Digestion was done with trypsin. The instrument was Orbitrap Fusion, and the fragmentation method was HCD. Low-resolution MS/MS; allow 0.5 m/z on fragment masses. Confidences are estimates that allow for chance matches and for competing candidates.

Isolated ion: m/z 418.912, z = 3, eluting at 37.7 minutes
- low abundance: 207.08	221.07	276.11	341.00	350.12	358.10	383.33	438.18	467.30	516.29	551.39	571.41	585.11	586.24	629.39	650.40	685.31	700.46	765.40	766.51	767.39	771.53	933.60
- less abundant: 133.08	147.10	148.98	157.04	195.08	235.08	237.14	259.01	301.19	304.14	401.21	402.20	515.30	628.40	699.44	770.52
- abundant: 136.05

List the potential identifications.
1. YGTYAALLRVK: confident, 99%

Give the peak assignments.
147.10 = y1, 402.20 = y3, 515.30 = y4, 628.40 = y5, 699.44 = y6, 350.12 = y6(2+), 770.52 = y7, 933.60 = y8, 467.30 = y8(2+), 221.07 = b2, 304.14 = b3-H2O, 136.05 = Imm-Y, 516.29 = y4 iso1, 629.39 = y5 iso1, 700.46 = y6 iso1, 771.53 = y7 iso1

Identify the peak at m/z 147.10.
What appears at m/z 147.10 is y1, namely the last residue (K), charge 1+.

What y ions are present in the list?
y1, y3, y4, y5, y6, y7 and y8.

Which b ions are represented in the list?
b2.